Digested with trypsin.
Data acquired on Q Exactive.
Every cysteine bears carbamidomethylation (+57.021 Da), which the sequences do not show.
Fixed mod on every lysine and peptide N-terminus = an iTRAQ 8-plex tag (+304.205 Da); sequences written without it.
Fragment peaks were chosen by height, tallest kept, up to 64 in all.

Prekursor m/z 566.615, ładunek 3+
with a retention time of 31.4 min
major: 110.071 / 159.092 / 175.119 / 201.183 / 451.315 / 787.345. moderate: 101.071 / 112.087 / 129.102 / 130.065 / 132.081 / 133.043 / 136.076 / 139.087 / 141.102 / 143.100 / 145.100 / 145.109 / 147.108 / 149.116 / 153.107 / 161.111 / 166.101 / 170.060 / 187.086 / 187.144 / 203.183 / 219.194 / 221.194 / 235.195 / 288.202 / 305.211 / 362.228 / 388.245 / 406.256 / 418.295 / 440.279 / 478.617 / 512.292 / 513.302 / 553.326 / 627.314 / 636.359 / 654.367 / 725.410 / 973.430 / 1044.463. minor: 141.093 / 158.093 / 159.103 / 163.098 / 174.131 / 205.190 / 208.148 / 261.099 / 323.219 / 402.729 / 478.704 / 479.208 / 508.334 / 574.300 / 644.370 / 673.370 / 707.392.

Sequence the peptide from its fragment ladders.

Precursor record: m/z 566.615 | charge 3+ | neutral mass 1696.823 Da.

y series, read from the C-terminus, beginning at water plus a proton (19.018):
y1 175.119: +156.101 = R
y2 288.202: +113.083 = L/I
y4 512.292: +224.090 = a gap that fits H + S (order open)
y5 627.314: +115.022 = maybe D
y6 787.345: +160.031 = C(+57.02)
y7 973.430: +186.085 = W
y8 1044.463: +71.033 = A
Remaining mass between the last y ion and MH+: 653.37 = a gap that fits W + Y, after taking off the terminal +304.21 (order open)

The b series goes from the N-terminus, and its starting value is a proton (1.007):
b1 406.256: +405.249 = T with the terminal +304.21
b2 553.326: +147.070 = F
b3 654.367: +101.041 = T
b4 725.410: +71.043 = A

Partial sequence: TFTAWC<115.022><224.090>LR. Mass does not tell L from I, so L stands for either.

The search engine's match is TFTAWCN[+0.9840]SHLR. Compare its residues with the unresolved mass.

115.022 Da is N[+0.9840], whose residues add up to 115.027.
224.090 Da is SH, whose residues add up to 224.091.
Its calculated mass is 1696.830 Da, and the precursor gives 1696.823.

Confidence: confident, 99%
Peak identities:
- 159.092: W immonium
- 110.071: H immonium
- 175.119: y1
- 787.345: y6
- 512.292: y4
- 406.256: b1
- 636.359: b3-H2O
- 654.367: b3
- 627.314: y5
- 725.410: b4
- 553.326: b2
- 305.211: cleaved tag
- 973.430: y7
- 288.202: y2
- 1044.463: y8
- 133.043: C(cam) immonium
- 112.087: R-NH3 immonium
- 707.392: b4-H2O
- 479.208: y7-NH3^2 M+1
- 158.093: y1-NH3
- 478.704: y7-NH3^2